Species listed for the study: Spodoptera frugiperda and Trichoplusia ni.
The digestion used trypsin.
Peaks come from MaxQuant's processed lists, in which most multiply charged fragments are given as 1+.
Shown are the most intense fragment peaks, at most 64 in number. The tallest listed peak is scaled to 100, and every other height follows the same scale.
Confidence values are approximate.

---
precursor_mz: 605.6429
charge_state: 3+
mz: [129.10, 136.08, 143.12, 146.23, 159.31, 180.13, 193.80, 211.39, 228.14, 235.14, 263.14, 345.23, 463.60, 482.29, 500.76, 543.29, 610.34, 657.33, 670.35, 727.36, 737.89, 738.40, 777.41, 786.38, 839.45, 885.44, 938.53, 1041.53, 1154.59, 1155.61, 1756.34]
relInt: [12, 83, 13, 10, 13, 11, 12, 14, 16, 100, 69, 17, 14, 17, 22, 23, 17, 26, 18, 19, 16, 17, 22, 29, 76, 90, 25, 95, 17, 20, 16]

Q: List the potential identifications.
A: VYVNGQDTVTQQHAVR (prob. 99%)

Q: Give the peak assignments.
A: 345.23 (y3) | 482.29 (y4) | 610.34 (y5) | 738.40 (y6) | 839.45 (y7) | 938.53 (y8) | 1154.59 (y10) | 670.35 (y12++) | 727.36 (y13++) | 263.14 (b2) | 235.14 (a2) | 136.08 (imm(Y))